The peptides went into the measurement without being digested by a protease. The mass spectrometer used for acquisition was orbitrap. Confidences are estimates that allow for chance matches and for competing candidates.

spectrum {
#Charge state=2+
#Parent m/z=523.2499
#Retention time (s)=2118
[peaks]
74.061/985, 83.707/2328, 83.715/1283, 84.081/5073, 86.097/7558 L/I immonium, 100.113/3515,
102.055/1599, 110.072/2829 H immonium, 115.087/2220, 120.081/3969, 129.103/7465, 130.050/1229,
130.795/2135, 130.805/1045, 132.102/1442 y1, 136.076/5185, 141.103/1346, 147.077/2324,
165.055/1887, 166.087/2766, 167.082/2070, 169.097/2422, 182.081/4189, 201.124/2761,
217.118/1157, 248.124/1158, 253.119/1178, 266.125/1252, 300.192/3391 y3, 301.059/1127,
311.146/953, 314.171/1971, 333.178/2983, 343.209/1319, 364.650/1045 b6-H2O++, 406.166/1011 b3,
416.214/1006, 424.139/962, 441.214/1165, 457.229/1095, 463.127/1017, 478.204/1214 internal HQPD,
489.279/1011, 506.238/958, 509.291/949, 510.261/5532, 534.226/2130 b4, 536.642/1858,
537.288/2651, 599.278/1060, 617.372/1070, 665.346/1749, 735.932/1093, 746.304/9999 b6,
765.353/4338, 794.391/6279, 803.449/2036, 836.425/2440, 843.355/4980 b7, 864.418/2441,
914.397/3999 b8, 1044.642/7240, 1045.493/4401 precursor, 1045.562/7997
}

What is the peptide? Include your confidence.
MHHQPDPAL (fairly confident)

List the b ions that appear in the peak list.
b3, b4, b6, b7 and b8.